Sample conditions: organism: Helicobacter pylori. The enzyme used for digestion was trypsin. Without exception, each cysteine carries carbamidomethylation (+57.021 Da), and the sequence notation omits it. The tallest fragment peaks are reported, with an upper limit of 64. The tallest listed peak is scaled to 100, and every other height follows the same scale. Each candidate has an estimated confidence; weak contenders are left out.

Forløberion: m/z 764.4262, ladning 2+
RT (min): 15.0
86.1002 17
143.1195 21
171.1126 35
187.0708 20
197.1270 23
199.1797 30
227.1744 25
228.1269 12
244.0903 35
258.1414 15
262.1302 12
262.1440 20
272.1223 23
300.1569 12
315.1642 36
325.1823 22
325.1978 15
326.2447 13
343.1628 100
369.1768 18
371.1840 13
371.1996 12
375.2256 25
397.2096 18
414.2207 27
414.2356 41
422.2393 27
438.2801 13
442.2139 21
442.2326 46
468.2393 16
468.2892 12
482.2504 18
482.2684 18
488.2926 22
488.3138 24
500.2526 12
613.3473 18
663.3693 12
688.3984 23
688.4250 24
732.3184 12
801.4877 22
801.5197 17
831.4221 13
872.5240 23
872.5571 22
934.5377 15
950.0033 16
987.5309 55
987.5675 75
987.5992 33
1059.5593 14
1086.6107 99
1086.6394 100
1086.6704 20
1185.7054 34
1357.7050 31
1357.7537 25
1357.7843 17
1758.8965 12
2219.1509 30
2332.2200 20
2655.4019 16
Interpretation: VAGDVVDALSIIIDK
ID confidence: very strong, 99%
Alternative assignments: nothing close
PTMs: none | Theoretical neutral mass: 1526.8556 Da | Mass error: -11.6 ppm | Share of listed intensity explained: 37% | Protein match: Elongation factor 4 (lepA, O25122) | Residues whose order the peaks leave open: V1-A2, G3-D4, S10-I11, D14-K15
Matched peaks: a2 = 143.1195, b2 = 171.1126, y2 = 262.1440, internal DAL = 300.1569, b4 = 343.1628, y3 = 375.2256, a5 = 414.2356, b5 = 442.2326, y4 = 488.3138, y6 = 688.4250, y7 = 801.5197, y8 = 872.5571, y9 = 987.5675, y10 = 1086.6394, y11 = 1185.7054, y13 = 1357.7537